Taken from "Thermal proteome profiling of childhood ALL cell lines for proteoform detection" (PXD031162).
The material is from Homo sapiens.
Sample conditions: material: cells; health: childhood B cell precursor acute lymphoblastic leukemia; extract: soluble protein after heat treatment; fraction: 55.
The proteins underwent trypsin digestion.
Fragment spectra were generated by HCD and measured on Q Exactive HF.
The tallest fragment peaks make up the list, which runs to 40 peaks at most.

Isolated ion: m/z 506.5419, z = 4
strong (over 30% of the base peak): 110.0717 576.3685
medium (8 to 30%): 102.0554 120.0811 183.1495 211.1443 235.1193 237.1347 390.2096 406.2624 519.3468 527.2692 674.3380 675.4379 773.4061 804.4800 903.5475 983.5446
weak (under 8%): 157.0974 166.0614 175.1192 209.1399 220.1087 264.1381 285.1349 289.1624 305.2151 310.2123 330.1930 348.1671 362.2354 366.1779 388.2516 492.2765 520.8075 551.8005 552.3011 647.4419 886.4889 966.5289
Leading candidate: (tmtpro)-TLGVEVHPLVFHTNR, very high
Elemental formula: C86[13C]7H148N24[15N]2O24
Monoisotopic mass: 2022.1335 Da
Precursor error: +2.4 ppm
Bond coverage: 14 of 14
Protein match: GTP-binding nuclear protein Ran (RAN, P62826)
Residues: 42-56
Taxon: Homo sapiens
Measured neutral mass: 2022.138 Da
Peptide ends: one end was not made by the enzyme
Peak annotations: 110.0717 -> imm H | 576.3685 -> b3 | 983.5446 -> y8 | 406.2624 -> b1 | 804.4800 -> b5 | 390.2096 -> y3 | 211.1443 -> PL internal | 183.1495 -> PL-CO internal | 527.2692 -> y4 | 674.3380 -> y5 | 675.4379 -> b4 | 120.0811 -> imm F | 773.4061 -> y6 | 903.5475 -> b6 | 102.0554 -> imm E | 519.3468 -> b2 | 237.1347 -> VH internal | 235.1193 -> HP internal | 886.4889 -> y7 | 175.1192 -> y1 | 366.1779 -> EVH internal | 310.2123 -> PLV internal | 492.2765 -> y8^2 | 520.8075 -> b7^2 | 348.1671 -> EVH-H2O internal | 285.1349 -> FH internal | 647.4419 -> a4 | 209.1399 -> VH-CO internal | 264.1381 -> y4^2 | 305.2151 -> whole tag | 289.1624 -> y2 | 552.3011 -> y9-H2O^2 13C | 551.8005 -> y9-H2O^2 | 157.0974 -> GV internal